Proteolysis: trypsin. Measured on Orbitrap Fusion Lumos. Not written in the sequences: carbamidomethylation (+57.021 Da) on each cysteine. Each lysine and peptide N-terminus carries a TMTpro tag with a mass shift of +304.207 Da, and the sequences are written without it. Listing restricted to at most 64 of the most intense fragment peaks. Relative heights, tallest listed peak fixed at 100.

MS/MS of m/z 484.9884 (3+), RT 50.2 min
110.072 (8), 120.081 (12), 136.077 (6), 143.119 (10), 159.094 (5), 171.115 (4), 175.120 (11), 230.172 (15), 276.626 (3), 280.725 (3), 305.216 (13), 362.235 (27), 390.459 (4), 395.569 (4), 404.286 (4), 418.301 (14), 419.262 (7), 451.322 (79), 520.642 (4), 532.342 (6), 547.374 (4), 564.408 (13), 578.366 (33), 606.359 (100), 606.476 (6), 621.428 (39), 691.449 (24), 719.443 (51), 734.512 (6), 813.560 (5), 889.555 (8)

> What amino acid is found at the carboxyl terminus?
K (lysine).

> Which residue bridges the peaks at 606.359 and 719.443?
Gap of 113.084 observed, consistent with residue mass 113.084 for leucine or isoleucine (L/I).

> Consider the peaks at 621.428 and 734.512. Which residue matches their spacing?
Between the peaks lies a gap of 113.084, matching leucine or isoleucine (L/I), for which the residue mass is 113.084.

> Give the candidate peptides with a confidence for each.
GPFLLGIK, 99%

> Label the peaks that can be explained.
606.359 b3+, 451.322 y1+, 719.443 b4+, 621.428 y3+, 578.366 a3+, 362.235 b1+, 691.449 a4+, 564.408 y2+, 305.216 tag ion, 120.081 imm F, 143.119 internal LG-CO, 889.555 b6+, 734.512 y4+, 171.115 internal LG, 547.374 y2-NH3+

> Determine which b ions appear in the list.
b1, b3, b4 and b6.

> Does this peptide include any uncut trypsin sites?
Count: 0.

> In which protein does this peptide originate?
Cytoplasmic aconitate hydratase (Aco1, P28271), residues 786 to 793.

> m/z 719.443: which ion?
Assignment for m/z 719.443: b4+, i.e. the first 4 residues (GPFL), charge 1+.